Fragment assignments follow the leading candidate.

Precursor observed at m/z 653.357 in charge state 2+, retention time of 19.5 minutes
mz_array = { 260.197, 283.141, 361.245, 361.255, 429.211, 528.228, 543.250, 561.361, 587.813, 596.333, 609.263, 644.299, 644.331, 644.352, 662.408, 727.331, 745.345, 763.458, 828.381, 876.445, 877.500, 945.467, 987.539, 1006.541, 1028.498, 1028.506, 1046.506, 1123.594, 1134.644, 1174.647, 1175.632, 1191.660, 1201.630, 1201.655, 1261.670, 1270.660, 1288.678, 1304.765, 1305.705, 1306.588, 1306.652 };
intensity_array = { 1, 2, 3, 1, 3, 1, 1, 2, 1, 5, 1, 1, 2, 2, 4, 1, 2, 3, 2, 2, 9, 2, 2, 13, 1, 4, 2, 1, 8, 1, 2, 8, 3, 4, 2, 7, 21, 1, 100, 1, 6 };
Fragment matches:
  260.20 y2
  361.25 y3
  561.36 y5
  662.41 y6
  763.46 y7
  877.50 y8
  1006.54 y9
  1134.64 y10
  1191.66 y11
  596.33 y11 2+
  429.21 b4
  543.25 b5
  644.30 b6
  745.35 b7
  945.47 b9
  1046.51 b10
  1174.65 y11-NH3
  587.81 y11-NH3 2+
  283.14 b3-NH3
  727.33 b7-H2O
  828.38 b8-H2O
  1028.50 b10-H2O
  644.35 precursor-H2O 2+
  1305.71 precursor
Peptide: NGKENTTTVTLK (very strong, 99%)
Modifications: none
Molecular formula: C54H96N16O21
Monoisotopic mass: 1304.6936 Da
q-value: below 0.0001
Observed mass: 1304.699 Da

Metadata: Derived from Chryseobacterium nematophagum. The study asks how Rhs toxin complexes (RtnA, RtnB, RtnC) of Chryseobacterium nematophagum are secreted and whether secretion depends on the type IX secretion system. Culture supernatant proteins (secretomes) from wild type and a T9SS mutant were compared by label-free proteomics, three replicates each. Sample conditions: material: culture supernatant (secreted proteins); time: overnight culture; extract: TCA precipitation. Enzyme used for proteolysis: trypsin. Instrument for these spectra: timsTOF HT.